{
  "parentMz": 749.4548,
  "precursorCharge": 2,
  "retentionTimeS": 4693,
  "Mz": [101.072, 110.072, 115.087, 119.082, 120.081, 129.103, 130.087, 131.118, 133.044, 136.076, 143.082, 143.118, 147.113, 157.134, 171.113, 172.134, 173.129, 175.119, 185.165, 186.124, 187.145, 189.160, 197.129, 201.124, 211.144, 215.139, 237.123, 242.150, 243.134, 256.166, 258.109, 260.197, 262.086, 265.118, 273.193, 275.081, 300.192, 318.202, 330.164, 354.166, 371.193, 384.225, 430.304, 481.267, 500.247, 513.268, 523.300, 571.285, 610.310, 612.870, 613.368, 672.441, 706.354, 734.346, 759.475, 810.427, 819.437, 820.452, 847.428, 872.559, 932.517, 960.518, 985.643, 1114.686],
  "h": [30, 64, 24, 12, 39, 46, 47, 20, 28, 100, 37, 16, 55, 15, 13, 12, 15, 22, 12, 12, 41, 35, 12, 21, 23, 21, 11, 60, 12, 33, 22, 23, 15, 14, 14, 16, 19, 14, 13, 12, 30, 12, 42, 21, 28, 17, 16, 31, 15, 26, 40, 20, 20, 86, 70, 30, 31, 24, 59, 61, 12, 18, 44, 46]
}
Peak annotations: 147.113 y1+, 260.197 y2+, 430.304 y4+, 672.441 y5+, 759.475 y6+, 872.559 y7+, 985.643 y8+, 1114.686 y9+, 143.082 b2+, 256.166 b3+, 384.225 b4+, 513.268 b5+, 129.103 y1-H2O+, 130.087 y1-NH3+, 612.870 y10-H2O++, 613.368 y10-NH3++, 115.087 a2+, 371.193 LQE internal, 101.072 immonium Q
Leading candidate: AALQELLSK[+114.0429]GLIK (confidence 99%)
Modified residues: a diglycine remnant of ubiquitin on K9
Precursor mass error: +1.6 ppm
Bond coverage: 10 of 12
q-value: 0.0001
Taxon: Homo sapiens

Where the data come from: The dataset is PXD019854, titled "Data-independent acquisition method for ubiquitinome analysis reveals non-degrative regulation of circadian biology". Species sampled: Homo sapiens. Cleavage enzyme: trypsin. Note that the data were acquired on Q Exactive with HCD fragmentation.